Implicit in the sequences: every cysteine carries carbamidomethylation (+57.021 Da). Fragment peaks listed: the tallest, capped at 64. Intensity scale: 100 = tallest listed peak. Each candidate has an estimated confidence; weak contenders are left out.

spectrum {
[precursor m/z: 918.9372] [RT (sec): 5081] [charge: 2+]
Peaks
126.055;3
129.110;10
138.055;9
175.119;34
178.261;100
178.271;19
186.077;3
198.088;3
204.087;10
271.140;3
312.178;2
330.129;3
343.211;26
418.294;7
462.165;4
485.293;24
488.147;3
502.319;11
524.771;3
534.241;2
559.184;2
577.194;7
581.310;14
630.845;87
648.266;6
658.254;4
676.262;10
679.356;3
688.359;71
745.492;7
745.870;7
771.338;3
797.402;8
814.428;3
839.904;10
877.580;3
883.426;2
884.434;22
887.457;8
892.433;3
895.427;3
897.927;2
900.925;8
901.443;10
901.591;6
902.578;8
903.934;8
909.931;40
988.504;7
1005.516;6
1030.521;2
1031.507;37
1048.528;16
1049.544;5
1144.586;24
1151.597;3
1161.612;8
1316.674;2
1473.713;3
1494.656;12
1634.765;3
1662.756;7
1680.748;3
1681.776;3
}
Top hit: ASGMDDVIFSGSGNRPAR
Reliability: 0.99
PTMs: none
Elemental formula: C75H121N25O27S
Calculated monoisotopic mass: 1835.8584 Da
Share of listed intensity explained: 62%
Backbone bonds with an ion: 10 of 17
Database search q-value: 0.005
Protein's organism: Rhizobium etli
Order not shown by the fragments: G3-M4, F9-S10, G11-R15, P16-A17
Identified fragments: y1 175.119, b3-H2O 198.088, int DDV 330.129, y3 343.211, b5 462.165, y10^2 524.771, b6-H2O 559.184, b6 577.194, y11^2 581.310, y12^2 630.845, a7 648.266, b7-H2O 658.254, b7 676.262, y13-H2O^2 679.356, y13^2 688.359, y14^2 745.870, b8-H2O 771.338, y8-NH3 797.402, y8 814.428, y16^2 839.904, y17^2 883.426, y9-NH3 884.434, p-H2O^2 909.931, y10-H2O 1030.521, y10-NH3 1031.507, y10 1048.528, y11-NH3 1144.586, y11 1161.612, y14-NH3 1473.713, b15 1494.656, a17 1634.765, b17 1662.756

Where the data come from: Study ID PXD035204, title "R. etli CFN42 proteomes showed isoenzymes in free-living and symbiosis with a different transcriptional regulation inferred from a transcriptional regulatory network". The sample is from Rhizobium etli CFN 42. Sample conditions: strain: CFN42; material: free-living cells; setting: free-living culture; time: 6 h growth; medium: minimal medium with ammonium chloride and succinate. Digest: trypsin. The fragmentation method was HCD, and the measurements were made on LTQ.